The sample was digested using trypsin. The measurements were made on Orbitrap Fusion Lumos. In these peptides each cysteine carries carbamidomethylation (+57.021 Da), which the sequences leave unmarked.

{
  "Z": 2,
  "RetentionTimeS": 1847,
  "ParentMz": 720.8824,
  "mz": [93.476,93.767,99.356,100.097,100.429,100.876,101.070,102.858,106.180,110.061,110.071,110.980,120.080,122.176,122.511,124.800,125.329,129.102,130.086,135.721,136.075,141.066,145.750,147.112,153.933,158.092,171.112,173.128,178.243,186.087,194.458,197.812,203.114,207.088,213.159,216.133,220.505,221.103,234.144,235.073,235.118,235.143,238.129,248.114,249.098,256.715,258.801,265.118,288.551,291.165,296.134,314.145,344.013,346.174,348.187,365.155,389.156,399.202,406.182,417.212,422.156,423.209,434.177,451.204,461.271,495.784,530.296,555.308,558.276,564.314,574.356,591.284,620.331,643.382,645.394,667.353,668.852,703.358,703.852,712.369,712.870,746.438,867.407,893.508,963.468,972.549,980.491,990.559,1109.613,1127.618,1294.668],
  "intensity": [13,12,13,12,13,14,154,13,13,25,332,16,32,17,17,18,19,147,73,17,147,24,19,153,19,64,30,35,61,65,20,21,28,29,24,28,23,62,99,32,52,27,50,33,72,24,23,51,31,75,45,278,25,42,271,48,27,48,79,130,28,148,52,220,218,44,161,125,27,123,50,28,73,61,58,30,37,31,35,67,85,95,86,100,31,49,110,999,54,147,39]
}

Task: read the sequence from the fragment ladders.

A precursor at m/z 720.8824 with charge 2+ means a neutral mass of 1439.750 Da.

The y series is read from the C-terminus and starts from water plus a proton (19.018):
y1 147.112: +128.094 = K
y2 234.144: +87.032 = S
y3 291.165: +57.021 = G
y4 348.187: +57.022 = G
y5 461.271: +113.084 = L/I
y6 574.356: +113.085 = L/I
y7 645.394: +71.038 = A
y8 746.438: +101.044 = T
y9 893.508: +147.070 = F
y10 990.559: +97.051 = P
y11 1127.618: +137.059 = H
Remaining mass between the last y ion and MH+: 313.14 = a gap that this step does not resolve

b series, N-terminal residue first, counted from a proton (1.007):
b2 186.087: +185.080 = a gap that may be A + N, or G + Q (this step gives no order)
b3 314.145: +128.058 = Q
b4 451.204: +137.059 = H
b 867.407: +416.203 = a gap that this step does not resolve
b 980.491: +113.084 = L/I

Sequence with mass gaps: <185.080>QHPFTALLGGSK. L stands for leucine or isoleucine, which have the same mass.

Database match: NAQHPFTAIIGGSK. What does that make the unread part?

The gap of 185.080 is NA, calculated 185.080.
Total: 1439.752 Da calculated, 1439.750 Da from the precursor.

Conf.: 99%
Ion assignments: Imm-Q = 101.070 | Imm-H = 110.071 | Imm-F = 120.080 | y1-18 = 129.102 | y1-17 = 130.086 | y1 = 147.112 | a2 = 158.092 | int(IG) = 171.112 | b2 = 186.087 | y2-18 = 216.133 | y2 = 234.144 | int(HP) = 235.118 | y3 = 291.165 | b3-18 = 296.134 | b3 = 314.145 | int(PFT) = 346.174 | y4 = 348.187 | int(PFTA) = 417.212 | a4 = 423.209 | b4-17 = 434.177 | b4 = 451.204 | y5 = 461.271 | y10^2 = 495.784 | int(PFTAI) = 530.296 | y11-18^2 = 555.308 | y11^2 = 564.314 | y6 = 574.356 | int(PFTAII) = 643.382 | y7 = 645.394 | p-17^2 = 712.369 | p-17^2 13C = 712.870 | y8 = 746.438 | b8 = 867.407 | y9 = 893.508 | b9-17 = 963.468 | y10-18 = 972.549 | b9 = 980.491 | y10 = 990.559 | y11-18 = 1109.613 | y11 = 1127.618